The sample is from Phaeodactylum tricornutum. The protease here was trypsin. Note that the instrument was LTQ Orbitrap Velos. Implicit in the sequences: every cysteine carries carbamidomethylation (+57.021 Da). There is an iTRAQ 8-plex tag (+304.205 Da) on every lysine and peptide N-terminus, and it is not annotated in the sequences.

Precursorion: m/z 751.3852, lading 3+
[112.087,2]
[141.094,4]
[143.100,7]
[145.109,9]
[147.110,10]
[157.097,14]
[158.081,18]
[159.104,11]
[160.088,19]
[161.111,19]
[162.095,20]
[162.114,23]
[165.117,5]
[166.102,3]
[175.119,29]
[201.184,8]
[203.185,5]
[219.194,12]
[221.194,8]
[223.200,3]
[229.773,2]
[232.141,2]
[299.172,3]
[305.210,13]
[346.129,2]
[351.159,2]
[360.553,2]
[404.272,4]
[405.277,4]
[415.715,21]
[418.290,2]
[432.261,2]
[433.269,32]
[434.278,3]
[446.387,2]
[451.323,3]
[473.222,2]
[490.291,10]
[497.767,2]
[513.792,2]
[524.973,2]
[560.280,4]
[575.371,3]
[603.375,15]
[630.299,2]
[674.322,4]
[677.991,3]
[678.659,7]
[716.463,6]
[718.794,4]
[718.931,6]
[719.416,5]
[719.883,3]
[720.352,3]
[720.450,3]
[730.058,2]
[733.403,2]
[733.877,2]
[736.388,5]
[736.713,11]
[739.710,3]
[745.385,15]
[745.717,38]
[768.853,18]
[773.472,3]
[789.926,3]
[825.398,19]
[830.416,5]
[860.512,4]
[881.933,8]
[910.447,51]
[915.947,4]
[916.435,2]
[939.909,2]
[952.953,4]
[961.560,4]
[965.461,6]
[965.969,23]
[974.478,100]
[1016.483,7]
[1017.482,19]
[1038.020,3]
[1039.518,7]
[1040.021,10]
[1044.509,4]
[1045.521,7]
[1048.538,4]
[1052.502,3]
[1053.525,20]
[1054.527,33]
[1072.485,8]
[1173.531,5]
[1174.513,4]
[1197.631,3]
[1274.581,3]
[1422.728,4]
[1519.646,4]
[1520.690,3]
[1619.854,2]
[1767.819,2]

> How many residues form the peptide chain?
It has 18 residues.

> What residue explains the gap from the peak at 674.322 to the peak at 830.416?
The residue matching the gap of 156.094 is arginine (R), residue mass 156.101.

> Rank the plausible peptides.
1. QGLIGSTTTGSDRNQQER, 99%

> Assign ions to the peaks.
immonium R-NH3 at 112.087 | y1 at 175.119 | tag ion at 305.210 | a1 at 405.277 | y6^2+ at 415.715 | b1 at 433.269 | y7^2+ at 473.222 | b2 at 490.291 | y4 at 560.280 | a3 at 575.371 | b3 at 603.375 | y5 at 674.322 | b4 at 716.463 | parent-H2O^3+ at 745.385 | parent-NH3^3+ at 745.717 | y14^2+ at 768.853 | b5 at 773.472 | b13^2+ at 789.926 | y15^2+ at 825.398 | y6 at 830.416 | b6 at 860.512 | y16^2+ at 881.933 | y17^2+ at 910.447 | b7 at 961.560 | b17^2+ at 1039.518 | b17^2+ 13C at 1040.021 | y9-NH3 at 1072.485 | y10-NH3 at 1173.531 | y11-NH3 at 1274.581 | b12 at 1422.728 | y14-NH3 at 1519.646